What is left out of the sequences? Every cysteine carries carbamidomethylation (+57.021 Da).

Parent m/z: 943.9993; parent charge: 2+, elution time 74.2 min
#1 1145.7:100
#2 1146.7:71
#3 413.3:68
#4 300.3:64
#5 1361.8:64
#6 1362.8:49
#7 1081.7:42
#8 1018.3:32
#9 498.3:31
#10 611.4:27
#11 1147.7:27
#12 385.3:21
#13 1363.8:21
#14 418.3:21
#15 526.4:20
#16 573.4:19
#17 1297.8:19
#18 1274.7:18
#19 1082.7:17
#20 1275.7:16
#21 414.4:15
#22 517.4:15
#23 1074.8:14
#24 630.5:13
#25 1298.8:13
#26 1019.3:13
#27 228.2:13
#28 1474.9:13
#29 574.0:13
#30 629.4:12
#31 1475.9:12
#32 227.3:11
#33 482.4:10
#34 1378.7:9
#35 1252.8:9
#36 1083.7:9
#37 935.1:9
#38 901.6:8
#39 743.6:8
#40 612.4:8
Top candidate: ADILISEPM[Oxidation]GTLLVNER - 99%
Modifications: oxidation on M9 | Chemical formula: C81H139N21O28S | Precursor error: +1.1 ppm | Cleavages seen: 10 of 16 | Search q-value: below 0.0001 | Precursor neutral mass: 1885.984 Da | Order not shown by the fragments: A1-I3, P8-M9, G10-T11, N15-R17
Peak labels: 1145.7 is y10; 1146.7 is y10 isotope; 413.3 is b4; 300.3 is b3; 1361.8 is y12; 1362.8 is y12 isotope; 385.3 is a4; 418.3 is y3; 526.4 is b5; 573.4 is y10^2; 1274.7 is y11; 1275.7 is y11 isotope; 414.4 is b4 isotope; 517.4 is y4; 630.5 is y5; 1474.9 is y13; 1475.9 is y13 isotope; 935.1 is prec-H2O^2; 901.6 is y8; 743.6 is y6

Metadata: Biological source: Arabidopsis thaliana. Conditions of this sample: material: seedlings; time: 10 days old. Proteins were proteolysed with trypsin. Recorded on Orbitrap Fusion. Fragment tolerance: 0.5 m/z.